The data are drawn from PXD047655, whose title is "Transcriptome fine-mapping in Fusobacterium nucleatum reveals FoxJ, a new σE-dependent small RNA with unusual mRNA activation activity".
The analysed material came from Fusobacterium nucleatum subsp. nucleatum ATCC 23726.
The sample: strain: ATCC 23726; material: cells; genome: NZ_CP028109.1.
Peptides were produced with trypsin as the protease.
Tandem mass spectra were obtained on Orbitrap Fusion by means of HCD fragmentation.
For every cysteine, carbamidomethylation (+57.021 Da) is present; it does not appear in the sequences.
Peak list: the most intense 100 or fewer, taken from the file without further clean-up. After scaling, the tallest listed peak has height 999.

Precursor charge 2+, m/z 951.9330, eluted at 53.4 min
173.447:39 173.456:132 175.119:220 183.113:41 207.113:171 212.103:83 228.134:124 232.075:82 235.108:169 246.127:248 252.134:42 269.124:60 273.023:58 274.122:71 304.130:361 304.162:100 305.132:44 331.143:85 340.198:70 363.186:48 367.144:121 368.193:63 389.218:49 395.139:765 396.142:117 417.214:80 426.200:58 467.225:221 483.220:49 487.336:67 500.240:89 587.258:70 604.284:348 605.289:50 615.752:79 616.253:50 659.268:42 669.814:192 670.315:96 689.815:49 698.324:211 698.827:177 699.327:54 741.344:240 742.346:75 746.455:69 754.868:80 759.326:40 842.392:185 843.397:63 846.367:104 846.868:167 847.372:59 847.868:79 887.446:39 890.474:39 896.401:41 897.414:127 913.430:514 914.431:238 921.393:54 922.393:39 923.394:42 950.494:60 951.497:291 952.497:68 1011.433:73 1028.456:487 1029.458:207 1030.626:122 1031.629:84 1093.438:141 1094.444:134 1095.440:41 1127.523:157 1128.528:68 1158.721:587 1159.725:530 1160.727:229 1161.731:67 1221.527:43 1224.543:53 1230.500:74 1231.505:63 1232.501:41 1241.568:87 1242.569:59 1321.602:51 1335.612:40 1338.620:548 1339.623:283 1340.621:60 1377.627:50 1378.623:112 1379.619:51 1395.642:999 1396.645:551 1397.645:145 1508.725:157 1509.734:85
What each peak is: {"175.119": "y1 +R", "304.162": "y2 +E", "467.225": "y3 +Y", "604.284": "y4 +H", "741.344": "y5 +H", "842.392": "y6 +T", "913.430": "y7 +A", "1028.456": "y8 +D", "1127.523": "y9 +V", "1241.568": "y10 +N", "1338.620": "y11 +P", "669.814": "y11^2", "1395.642": "y12 +G", "698.324": "y12^2", "1508.725": "y13 +I", "754.868": "y13^2", "235.108": "b2 +YA", "395.139": "b3 +C", "587.258": "y4-NH3", "896.401": "y7-NH3", "1011.433": "y8-NH3", "1224.543": "y10-NH3", "1321.602": "y11-NH3", "1377.627": "y12-H2O", "1378.623": "y12-NH3", "689.815": "y12-NH3^2", "207.113": "a2", "367.144": "a3", "212.103": "int(PN)", "232.075": "int(AC)", "246.127": "int(CI-CO)", "269.124": "int(GPN)", "274.122": "int(CI)", "331.143": "int(CIG)", "368.193": "int(GPNV)", "426.200": "int(PNVD)", "396.142": "b3+i", "605.289": "y4+i", "670.315": "y11^2+i", "698.827": "y12^2+i", "699.327": "y12^2+2i", "742.346": "y5+i", "843.397": "y6+i", "914.431": "y7+i", "1029.458": "y8+i", "1128.528": "y9+i", "1242.569": "y10+i", "1339.623": "y11+i", "1340.621": "y11+2i", "1379.619": "y12-NH3+i", "1396.645": "y12+i", "1397.645": "y12+2i", "1509.734": "y13+i"}
Best match: YACIGPNVDATHHYER
Certainty: 0.99
Alternative assignments: none found
Mods: only the fixed ones
Mass error: +1.9 ppm
Share of listed intensity explained: 66%
Bonds covered: 14 of 15
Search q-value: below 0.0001
Protein: M42 glutamyl aminopeptidase (yhfE, D5RA41)
Location: 312-327
Protein's organism: Fusobacterium nucleatum
Observed mass: 1901.851 Da
Stretches of unproven order: Y1-A2